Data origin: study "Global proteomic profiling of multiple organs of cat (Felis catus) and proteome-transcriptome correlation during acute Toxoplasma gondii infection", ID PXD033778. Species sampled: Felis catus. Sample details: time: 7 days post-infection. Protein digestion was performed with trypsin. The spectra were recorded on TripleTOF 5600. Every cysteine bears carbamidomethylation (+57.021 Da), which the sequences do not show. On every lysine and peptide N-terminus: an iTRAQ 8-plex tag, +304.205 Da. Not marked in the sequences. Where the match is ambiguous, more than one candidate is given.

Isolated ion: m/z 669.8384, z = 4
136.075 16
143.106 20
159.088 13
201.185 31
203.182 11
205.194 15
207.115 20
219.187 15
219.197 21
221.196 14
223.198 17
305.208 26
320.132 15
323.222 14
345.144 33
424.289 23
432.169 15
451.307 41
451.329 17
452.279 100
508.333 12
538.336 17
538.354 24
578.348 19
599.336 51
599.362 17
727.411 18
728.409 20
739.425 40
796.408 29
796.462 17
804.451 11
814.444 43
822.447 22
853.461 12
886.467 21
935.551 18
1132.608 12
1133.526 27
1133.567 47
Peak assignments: 345.144 SADA internal, 424.289 a1, 452.279 b1, 538.354 y2, 727.411 b3, 739.425 y4, 814.444 b4, 886.467 y5, 935.551 y6-CH4SO, 1133.567 b7
Candidate peptides:
  FFQSFGDLSSADAIM[+15.9949]SNSK | 90%
Precursor error: -4.4 ppm; Share of listed intensity explained: 39%; Bond coverage: 7 of 18; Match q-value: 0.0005; Organism: Felis catus; Order not shown by the fragments: F2-Q3, F5-D7, L8-I14, S16-N17, S18-K19